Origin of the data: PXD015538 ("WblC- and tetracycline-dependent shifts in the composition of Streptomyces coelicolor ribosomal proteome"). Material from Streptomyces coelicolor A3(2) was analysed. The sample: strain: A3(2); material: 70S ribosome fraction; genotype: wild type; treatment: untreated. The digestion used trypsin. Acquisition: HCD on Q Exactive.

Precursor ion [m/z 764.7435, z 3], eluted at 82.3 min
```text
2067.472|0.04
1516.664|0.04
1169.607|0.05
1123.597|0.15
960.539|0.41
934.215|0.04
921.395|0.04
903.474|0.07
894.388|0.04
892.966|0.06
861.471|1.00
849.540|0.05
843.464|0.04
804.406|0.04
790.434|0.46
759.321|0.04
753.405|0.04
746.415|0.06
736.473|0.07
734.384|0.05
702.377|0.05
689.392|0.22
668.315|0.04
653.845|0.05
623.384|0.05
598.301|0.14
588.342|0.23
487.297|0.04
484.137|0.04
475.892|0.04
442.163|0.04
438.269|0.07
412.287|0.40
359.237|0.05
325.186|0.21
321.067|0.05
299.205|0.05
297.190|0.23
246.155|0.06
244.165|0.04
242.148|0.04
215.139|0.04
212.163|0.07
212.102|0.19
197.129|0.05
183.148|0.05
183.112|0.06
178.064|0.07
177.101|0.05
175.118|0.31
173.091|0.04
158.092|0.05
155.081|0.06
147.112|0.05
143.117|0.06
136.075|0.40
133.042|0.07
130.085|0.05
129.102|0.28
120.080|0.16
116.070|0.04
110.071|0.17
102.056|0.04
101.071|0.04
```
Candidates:
1. KALVPGGILC[+57.0215]C[+57.0215]YVATTTQLAR, 0.99
Elemental formula: C100H170N28O29S2 | Theoretical neutral mass: 2291.2130 Da | Precursor error: -1.9 ppm | Bonds covered: 14 of 20 | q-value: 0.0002
Peak assignments:
mz,ion
101.071,Q immonium
133.042,C(cam) immonium
136.075,Y immonium
155.081,internal-PG
158.092,y1-NH3
173.091,internal-AT
175.118,y1
183.112,b2-NH3
197.129,internal-VP
212.102,internal-PGG
242.148,internal-QL
246.155,y2
321.067,internal-C[+57.0215]C[+57.0215]
325.186,internal-PGGI
359.237,y3
412.287,b4
438.269,internal-PGGIL
487.297,y4
588.342,y5
598.301,internal-PGGILC[+57.0215]
623.384,b7
689.392,y6
736.473,b8
790.434,y7
843.464,y8-H2O
849.540,b9
861.471,y8
903.474,b17 2+
960.539,y9
1123.597,y10
1169.607,b11